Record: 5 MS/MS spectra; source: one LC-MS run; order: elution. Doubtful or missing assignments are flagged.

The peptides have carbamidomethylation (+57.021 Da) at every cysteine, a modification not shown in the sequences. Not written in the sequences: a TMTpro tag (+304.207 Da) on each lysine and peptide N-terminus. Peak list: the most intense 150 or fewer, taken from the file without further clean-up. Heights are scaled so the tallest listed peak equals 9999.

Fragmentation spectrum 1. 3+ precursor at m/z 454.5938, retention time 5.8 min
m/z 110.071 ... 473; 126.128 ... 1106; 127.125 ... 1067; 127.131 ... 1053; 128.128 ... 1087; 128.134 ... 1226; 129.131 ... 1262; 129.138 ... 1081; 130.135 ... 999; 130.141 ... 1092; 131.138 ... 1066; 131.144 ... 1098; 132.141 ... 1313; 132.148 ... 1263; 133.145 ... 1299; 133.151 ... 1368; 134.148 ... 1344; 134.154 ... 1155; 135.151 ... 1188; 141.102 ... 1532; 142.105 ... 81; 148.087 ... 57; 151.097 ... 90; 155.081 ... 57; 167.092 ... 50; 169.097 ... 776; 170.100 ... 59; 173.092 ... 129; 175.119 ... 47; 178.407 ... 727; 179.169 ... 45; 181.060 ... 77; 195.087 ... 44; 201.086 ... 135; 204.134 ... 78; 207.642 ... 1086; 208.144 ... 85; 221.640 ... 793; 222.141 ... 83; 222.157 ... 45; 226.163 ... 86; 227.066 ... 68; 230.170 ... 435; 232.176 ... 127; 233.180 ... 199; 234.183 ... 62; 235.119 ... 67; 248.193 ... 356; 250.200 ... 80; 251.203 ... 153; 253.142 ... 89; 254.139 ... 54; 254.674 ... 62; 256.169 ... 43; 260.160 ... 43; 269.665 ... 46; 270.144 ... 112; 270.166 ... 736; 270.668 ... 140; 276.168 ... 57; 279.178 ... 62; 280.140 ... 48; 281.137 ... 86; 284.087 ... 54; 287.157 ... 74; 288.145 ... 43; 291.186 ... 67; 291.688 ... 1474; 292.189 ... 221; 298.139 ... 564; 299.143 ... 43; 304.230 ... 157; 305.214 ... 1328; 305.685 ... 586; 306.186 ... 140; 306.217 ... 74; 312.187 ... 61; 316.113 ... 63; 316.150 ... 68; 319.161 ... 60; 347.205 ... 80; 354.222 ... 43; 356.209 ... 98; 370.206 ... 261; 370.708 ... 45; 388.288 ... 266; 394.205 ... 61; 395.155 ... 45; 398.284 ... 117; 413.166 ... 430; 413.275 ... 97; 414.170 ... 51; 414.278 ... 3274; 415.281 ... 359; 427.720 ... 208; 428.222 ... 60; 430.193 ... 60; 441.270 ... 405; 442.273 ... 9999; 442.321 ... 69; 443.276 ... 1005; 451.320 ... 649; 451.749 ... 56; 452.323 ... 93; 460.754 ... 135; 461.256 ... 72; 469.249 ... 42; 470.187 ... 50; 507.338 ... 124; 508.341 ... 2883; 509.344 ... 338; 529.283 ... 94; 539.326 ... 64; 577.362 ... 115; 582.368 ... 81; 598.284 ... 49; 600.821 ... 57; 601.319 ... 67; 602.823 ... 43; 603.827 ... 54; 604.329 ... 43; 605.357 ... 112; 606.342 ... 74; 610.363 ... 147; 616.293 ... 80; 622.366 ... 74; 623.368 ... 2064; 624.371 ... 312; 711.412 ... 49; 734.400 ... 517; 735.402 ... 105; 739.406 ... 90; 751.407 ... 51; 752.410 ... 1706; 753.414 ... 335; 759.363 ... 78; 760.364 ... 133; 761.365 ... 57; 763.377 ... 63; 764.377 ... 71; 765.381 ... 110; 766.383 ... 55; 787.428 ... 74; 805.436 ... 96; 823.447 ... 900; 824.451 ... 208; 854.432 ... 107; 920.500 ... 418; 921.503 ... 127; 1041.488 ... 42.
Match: no peptide assigned
Measured neutral mass: 1360.760 Da

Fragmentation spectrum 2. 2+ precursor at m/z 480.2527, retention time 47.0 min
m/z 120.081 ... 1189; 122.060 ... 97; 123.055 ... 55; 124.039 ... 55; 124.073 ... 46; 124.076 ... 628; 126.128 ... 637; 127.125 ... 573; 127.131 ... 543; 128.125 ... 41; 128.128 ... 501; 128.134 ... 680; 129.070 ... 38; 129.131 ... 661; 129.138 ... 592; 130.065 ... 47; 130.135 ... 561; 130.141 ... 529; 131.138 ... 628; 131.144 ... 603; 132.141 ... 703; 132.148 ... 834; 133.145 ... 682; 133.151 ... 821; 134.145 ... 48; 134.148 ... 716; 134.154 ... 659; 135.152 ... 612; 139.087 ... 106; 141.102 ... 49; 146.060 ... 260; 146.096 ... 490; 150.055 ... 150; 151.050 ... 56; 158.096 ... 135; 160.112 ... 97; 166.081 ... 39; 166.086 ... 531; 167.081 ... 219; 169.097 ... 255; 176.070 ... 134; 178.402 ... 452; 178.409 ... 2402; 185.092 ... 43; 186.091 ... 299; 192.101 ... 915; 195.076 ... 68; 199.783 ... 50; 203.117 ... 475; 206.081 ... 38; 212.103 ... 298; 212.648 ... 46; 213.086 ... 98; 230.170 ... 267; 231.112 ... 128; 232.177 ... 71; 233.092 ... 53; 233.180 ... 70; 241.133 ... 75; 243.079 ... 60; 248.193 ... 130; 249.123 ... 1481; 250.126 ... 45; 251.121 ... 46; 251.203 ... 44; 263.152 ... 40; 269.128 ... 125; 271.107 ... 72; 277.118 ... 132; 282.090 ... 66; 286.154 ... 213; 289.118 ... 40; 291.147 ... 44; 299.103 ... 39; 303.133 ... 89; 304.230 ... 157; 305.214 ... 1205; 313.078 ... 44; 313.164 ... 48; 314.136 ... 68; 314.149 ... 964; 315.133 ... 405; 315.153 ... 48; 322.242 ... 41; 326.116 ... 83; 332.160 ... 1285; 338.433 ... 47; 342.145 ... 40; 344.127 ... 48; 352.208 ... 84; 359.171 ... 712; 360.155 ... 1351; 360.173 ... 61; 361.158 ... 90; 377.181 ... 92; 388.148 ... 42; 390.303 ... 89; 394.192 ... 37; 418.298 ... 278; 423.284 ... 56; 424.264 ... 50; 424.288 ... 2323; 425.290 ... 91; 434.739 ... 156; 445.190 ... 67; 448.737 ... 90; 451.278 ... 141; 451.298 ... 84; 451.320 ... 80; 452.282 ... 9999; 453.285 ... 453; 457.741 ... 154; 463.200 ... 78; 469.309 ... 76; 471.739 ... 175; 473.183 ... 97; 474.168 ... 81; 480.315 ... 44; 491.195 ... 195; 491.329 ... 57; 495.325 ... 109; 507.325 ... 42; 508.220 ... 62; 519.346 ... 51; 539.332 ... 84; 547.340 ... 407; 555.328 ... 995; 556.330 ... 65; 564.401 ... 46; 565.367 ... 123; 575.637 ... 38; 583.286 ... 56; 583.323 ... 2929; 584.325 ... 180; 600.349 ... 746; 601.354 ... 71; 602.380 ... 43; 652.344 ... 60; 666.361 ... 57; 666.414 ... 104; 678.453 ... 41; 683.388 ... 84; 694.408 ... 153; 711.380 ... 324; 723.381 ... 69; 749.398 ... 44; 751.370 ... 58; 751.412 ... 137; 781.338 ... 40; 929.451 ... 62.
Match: none found
Measured neutral mass: 958.491 Da

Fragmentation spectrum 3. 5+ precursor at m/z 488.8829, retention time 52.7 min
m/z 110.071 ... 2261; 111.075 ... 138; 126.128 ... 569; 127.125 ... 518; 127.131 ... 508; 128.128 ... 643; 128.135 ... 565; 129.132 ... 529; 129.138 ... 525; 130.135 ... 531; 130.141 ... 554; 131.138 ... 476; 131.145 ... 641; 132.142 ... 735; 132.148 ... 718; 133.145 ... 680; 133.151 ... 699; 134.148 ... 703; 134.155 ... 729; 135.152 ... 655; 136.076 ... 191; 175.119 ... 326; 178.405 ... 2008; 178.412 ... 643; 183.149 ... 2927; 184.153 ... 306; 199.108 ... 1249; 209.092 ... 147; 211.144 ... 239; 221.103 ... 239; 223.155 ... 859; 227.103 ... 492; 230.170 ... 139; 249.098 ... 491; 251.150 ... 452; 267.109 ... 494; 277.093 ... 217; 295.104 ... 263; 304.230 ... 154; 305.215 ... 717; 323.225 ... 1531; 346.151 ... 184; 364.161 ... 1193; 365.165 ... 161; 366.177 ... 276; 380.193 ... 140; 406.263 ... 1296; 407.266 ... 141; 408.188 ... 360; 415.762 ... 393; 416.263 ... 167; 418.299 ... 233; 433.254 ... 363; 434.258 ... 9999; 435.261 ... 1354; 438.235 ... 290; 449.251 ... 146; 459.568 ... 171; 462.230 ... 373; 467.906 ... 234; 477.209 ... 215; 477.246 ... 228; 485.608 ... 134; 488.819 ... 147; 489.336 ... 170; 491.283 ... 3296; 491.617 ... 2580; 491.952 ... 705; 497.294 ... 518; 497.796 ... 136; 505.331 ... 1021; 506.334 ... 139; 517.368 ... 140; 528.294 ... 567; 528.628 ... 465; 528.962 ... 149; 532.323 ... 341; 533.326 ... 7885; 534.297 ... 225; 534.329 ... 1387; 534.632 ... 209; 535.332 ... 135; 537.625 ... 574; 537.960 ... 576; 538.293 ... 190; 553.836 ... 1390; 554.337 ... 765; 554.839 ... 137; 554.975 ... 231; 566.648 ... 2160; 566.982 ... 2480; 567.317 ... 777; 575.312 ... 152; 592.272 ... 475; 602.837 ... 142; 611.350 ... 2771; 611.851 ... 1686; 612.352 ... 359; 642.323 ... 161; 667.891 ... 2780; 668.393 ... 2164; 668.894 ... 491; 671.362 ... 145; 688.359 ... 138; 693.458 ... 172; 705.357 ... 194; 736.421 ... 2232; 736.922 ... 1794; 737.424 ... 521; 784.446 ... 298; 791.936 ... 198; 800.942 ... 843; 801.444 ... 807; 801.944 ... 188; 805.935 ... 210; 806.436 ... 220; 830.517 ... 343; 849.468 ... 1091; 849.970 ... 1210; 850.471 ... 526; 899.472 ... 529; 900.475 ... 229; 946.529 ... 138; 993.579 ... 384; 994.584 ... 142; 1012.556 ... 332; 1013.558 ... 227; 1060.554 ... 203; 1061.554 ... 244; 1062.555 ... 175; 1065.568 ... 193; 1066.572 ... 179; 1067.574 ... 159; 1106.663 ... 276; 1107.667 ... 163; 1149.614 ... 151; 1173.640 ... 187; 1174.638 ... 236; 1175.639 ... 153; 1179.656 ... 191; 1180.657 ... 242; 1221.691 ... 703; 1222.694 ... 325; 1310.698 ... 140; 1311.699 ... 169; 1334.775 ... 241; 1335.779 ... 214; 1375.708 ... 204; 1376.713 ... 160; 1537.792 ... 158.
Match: no confident match
Measured neutral mass: 2439.378 Da

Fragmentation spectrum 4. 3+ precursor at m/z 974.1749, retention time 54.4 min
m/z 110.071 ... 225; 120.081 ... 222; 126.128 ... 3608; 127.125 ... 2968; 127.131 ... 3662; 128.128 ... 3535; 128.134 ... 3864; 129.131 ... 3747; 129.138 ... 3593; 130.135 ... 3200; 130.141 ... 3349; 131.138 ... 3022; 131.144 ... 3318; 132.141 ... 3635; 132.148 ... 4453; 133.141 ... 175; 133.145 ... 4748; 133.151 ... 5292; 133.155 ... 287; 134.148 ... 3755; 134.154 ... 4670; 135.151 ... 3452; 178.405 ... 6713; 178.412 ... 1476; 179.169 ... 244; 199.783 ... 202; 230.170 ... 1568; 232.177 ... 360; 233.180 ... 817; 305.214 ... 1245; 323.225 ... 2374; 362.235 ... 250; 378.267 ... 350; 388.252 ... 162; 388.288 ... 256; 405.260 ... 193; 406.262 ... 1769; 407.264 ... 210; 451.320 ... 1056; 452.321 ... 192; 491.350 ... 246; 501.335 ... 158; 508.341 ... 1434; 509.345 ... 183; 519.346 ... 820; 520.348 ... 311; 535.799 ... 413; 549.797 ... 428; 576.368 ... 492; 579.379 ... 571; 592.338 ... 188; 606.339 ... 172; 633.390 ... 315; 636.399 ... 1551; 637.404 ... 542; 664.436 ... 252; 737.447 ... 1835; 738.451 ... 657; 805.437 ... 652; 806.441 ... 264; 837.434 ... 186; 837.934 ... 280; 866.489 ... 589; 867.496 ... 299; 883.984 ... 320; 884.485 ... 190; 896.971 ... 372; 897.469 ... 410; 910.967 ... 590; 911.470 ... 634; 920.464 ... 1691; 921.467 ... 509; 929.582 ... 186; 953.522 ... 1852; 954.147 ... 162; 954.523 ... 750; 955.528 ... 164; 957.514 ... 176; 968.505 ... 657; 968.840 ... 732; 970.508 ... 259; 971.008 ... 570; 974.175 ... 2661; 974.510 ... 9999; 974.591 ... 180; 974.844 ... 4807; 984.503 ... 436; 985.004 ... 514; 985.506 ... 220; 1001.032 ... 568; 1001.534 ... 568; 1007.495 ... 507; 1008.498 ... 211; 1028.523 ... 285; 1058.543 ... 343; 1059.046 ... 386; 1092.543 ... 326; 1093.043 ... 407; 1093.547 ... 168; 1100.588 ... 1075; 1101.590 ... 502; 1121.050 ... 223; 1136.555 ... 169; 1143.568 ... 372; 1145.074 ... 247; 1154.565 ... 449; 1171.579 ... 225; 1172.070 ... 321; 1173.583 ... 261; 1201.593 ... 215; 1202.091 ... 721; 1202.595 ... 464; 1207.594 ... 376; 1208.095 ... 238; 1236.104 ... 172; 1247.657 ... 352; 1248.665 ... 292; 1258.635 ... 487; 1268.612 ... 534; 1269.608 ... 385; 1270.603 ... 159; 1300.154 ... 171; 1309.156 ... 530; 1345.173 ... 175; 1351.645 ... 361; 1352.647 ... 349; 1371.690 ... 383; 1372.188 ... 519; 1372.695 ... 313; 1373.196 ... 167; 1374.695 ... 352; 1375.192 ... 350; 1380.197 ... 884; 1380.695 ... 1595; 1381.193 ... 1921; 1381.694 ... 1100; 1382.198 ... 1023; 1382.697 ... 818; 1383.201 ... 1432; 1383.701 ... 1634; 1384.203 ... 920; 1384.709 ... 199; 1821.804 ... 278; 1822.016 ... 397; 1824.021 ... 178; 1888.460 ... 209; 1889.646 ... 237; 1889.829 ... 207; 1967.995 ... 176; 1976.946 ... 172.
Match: unassigned
Measured neutral mass: 2919.503 Da

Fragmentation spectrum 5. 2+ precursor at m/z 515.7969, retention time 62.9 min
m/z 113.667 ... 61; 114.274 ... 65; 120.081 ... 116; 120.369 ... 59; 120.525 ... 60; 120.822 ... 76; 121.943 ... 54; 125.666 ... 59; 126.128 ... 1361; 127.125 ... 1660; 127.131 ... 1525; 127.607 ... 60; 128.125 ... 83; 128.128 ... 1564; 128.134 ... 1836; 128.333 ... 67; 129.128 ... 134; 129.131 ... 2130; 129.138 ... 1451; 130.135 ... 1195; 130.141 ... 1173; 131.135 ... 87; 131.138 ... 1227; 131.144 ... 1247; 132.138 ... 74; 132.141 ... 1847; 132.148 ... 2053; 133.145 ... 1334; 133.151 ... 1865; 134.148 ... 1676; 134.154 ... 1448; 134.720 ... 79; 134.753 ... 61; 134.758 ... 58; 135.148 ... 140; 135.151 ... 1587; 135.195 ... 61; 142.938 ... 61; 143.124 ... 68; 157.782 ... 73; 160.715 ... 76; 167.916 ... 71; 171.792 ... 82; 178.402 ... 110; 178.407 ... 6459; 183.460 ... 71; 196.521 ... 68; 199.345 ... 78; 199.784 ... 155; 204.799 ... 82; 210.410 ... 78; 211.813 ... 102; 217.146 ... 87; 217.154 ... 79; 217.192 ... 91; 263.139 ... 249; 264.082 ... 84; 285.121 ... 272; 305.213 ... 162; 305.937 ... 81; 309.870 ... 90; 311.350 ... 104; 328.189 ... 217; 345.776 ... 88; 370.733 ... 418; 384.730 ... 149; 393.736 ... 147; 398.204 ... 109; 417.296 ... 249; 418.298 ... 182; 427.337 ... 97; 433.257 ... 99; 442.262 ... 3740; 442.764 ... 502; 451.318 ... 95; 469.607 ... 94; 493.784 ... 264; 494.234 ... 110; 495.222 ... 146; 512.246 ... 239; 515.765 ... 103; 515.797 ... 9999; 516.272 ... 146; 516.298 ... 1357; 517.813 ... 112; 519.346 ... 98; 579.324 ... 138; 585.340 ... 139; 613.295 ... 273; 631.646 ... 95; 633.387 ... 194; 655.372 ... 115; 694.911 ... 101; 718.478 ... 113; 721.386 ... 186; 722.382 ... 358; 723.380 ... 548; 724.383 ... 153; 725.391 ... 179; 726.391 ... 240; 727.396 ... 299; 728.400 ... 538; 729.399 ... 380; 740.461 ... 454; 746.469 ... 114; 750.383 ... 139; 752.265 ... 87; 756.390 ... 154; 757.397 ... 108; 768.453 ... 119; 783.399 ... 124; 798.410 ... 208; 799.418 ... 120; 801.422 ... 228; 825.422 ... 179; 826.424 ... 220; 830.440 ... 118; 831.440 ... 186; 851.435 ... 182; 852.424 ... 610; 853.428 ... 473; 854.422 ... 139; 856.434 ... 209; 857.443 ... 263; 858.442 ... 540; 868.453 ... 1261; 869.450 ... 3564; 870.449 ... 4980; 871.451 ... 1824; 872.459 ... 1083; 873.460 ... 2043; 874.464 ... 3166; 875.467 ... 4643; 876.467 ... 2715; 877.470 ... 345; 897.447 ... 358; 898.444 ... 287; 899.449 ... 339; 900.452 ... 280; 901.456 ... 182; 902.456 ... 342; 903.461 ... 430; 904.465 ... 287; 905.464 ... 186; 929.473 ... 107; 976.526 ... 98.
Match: unknown
Measured neutral mass: 1029.579 Da

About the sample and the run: The specimen is from Homo sapiens. Protease: trypsin. Instrument: Orbitrap Fusion Lumos, HCD.